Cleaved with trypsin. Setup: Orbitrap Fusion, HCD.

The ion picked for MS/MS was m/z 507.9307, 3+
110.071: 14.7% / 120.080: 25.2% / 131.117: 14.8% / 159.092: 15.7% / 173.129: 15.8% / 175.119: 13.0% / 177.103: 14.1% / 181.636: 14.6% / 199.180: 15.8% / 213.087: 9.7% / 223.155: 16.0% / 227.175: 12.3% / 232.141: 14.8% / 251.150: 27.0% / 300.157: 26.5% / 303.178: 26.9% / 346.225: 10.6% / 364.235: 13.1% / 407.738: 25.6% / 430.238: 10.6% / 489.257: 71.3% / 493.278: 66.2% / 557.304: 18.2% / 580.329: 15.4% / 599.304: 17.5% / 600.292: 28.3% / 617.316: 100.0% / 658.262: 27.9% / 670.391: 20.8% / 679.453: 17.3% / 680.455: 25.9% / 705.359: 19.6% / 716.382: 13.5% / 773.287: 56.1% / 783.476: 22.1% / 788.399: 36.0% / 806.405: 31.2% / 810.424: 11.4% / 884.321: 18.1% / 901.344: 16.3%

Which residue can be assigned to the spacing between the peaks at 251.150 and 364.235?
The two peaks differ by 113.085; this matches leucine or isoleucine (L/I), residue mass 113.084.

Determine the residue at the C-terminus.
R (arginine).

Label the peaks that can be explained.
175.119 (y1 +R); 232.141 (y2 +G); 303.178 (y3 +A); 489.257 (y4 +W); 617.316 (y5 +Q); 716.382 (y6 +V); 251.150 (b2 +HL); 364.235 (b3 +L); 493.278 (b4 +E); 705.359 (b6 +PD); 806.405 (b7 +T); 600.292 (y5-NH3); 346.225 (b3-H2O); 788.399 (b7-H2O); 223.155 (a2); 199.180 (int(LL-CO)); 213.087 (int(PD)); 227.175 (int(LL)); 110.071 (imm(H)); 159.092 (imm(W))

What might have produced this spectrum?
HLLEPDTVQWAGR
P(correct): 99%

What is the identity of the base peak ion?
m/z 617.316 is assigned as y5, that is, the last 5 residues (QWAGR), charge 1+.

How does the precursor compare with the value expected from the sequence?
A theoretical m/z of 507.9318 puts the error at -2.2 ppm.

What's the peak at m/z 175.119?
At m/z 175.119: y1, corresponding to the last residue (R), charge 1+.